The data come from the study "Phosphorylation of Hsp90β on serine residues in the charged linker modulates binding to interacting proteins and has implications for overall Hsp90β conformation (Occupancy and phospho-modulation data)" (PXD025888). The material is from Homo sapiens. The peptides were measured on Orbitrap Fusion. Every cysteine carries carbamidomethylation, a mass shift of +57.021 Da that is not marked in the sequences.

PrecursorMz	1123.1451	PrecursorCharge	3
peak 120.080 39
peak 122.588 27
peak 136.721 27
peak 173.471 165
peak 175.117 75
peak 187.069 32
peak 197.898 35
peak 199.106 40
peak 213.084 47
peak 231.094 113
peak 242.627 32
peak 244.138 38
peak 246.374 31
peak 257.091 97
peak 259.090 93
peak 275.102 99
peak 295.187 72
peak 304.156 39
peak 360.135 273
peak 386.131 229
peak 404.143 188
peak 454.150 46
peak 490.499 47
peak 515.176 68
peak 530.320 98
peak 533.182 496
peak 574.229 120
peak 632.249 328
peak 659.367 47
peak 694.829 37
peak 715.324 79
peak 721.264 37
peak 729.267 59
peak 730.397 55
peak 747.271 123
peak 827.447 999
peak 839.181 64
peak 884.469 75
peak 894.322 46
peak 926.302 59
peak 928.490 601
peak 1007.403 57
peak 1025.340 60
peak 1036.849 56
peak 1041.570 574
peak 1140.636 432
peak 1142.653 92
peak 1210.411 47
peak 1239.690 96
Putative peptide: [+42.0106]-MTEEVDFLGQDS[+79.9663]DGGS[+79.9663]EEVVLTPAELIER
Est. probability: 0.99
Elemental formula: C136H217N33O60P2S | Calculated monoisotopic mass: 3366.4139 Da | From protein: DNA replication complex GINS protein SLD5 (GINS4, Q9BRT9) | Location: 1-29
Fragment matches: imm F (120.080); y1 (175.117); internal TP (199.106); internal TE-H2O (213.084); internal TE (231.094); b2-H2O (257.091); internal EE (259.090); b2 (275.102); y2 (304.156); internal TEE (360.135); b3-H2O (386.131); b3 (404.143); b4-H2O (515.176); y4 (530.320); b4 (533.182); b5 (632.249); y5 (659.367); b6-H2O (729.267); y6 (730.397); b6 (747.271); y7 (827.447); b7 (894.322); y8 (928.490); b8 (1007.403); y9 (1041.570); y10 (1140.636); y11 (1239.690)